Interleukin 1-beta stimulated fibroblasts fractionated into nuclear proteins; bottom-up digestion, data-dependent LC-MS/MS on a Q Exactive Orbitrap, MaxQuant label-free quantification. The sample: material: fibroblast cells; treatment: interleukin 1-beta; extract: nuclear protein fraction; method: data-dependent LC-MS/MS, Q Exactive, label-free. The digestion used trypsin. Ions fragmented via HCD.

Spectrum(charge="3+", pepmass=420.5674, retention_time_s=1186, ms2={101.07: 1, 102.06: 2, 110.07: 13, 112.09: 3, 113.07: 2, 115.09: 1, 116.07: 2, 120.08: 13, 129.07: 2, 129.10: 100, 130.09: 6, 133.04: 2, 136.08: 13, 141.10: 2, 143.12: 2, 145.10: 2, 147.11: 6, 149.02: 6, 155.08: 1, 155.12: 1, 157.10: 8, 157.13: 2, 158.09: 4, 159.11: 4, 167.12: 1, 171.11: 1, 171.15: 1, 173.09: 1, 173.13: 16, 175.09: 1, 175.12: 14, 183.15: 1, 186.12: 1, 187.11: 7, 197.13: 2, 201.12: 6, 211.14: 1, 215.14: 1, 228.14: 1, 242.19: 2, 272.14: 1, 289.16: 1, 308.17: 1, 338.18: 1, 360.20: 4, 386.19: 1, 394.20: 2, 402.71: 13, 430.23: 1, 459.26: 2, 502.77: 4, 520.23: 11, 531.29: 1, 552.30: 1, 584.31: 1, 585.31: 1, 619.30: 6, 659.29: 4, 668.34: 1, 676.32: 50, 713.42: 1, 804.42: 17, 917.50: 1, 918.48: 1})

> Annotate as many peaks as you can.
y1 = 175.12; y2 = 289.16; y3 = 360.20; y4 = 520.23; y5 = 619.30; y6 = 676.32; y7 = 804.42; y7++ = 402.71; y8 = 917.50; y8++ = 459.26; y9++ = 502.77; y10++ = 552.30; b2 = 157.10; y1-NH3 = 158.09; y2-NH3 = 272.14; y6-NH3 = 659.29; y7-NH3++ = 394.20; a2 = 129.10; int VS-CO = 159.11; int SI-CO = 173.13; int KG = 186.12; int VS = 187.11; int SI = 201.12; int IK = 242.19; R-NH3 immonium = 112.09; C(cam) immonium = 133.04

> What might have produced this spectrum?
  GVVSIKGVC(+57.02)ANR, 0.99